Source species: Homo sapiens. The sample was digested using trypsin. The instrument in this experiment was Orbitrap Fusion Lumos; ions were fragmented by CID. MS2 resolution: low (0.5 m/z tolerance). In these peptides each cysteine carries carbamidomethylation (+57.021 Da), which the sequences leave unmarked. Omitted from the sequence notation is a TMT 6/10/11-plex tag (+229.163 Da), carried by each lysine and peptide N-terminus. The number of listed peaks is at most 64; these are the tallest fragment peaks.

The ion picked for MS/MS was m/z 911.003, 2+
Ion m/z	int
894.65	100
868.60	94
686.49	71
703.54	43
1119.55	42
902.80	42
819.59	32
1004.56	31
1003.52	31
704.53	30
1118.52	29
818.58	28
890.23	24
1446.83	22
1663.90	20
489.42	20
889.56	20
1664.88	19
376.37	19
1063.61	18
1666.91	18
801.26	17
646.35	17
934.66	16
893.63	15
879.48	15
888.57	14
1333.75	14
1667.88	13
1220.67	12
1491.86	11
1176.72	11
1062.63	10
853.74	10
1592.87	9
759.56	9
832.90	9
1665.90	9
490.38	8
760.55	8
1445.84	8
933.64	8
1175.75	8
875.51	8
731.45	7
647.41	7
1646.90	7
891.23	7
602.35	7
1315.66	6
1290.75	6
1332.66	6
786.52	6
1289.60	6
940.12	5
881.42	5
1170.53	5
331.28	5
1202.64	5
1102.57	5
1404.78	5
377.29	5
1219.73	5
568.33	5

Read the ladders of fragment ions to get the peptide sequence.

Precursor at m/z 911.003 and 2+, hence neutral mass 1819.991 Da.

y series, reading in from the C-terminus, initial value water plus a proton (19.018):
y1 376.37: +357.35 = K(+229.16)
y2 489.42: +113.05 = L/I
y3 602.35: +112.93 = L/I
y4 703.54: +101.19 = T
y5 818.58: +115.04 = D
y6 933.64: +115.06 = D
y7 1062.63: +128.99 = E
y8 1175.75: +113.12 = L/I
MH+ minus the last y ion: 645.25 = a stretch that the mass alone does not identify

b ladder as read from the N-terminus, with a proton (1.007) as the base:
b1 331.28: +330.27 = T with the terminal +229.16
b 646.35: +315.07 = maybe E + W; order not shown
b 759.56: +113.21 = L/I
b 888.57: +129.01 = E
b 1003.52: +114.95 = D
b 1118.52: +115.00 = D
b 1219.73: +101.21 = T
b 1332.66: +112.93 = L/I
b 1445.84: +113.18 = L/I
From the last b ion to the whole peptide (MH+ - H2O): 357.15 = K(+229.16)

These singly charged ions give only part of the sequence: T<315.07>LEDDTLLK. L = Leu or Ile.

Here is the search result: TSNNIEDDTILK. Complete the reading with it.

The gap of 315.07 is SNN, calculated 315.118.
The peptide's calculated mass is 1819.993 Da.

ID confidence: high, 99%
Peak labels:
| m/z | ion |
|---|---|
| 331.28 | b1 |
| 376.37 | y1 |
| 377.29 | y1 M+1 |
| 489.42 | y2 |
| 490.38 | y2 M+1 |
| 602.35 | y3 |
| 646.35 | b4 |
| 647.41 | b4 M+1 |
| 686.49 | y4-NH3 |
| 703.54 | y4 |
| 731.45 | a5 |
| 759.56 | b5 |
| 818.58 | y5 |
| 888.57 | b6 |
| 933.64 | y6 |
| 1003.52 | b7 |
| 1062.63 | y7 |
| 1118.52 | b8 |
| 1175.75 | y8 |
| 1202.64 | b9-NH3 |
| 1219.73 | b9 |
| 1315.66 | b10-NH3 |
| 1332.66 | b10 |
| 1445.84 | b11 |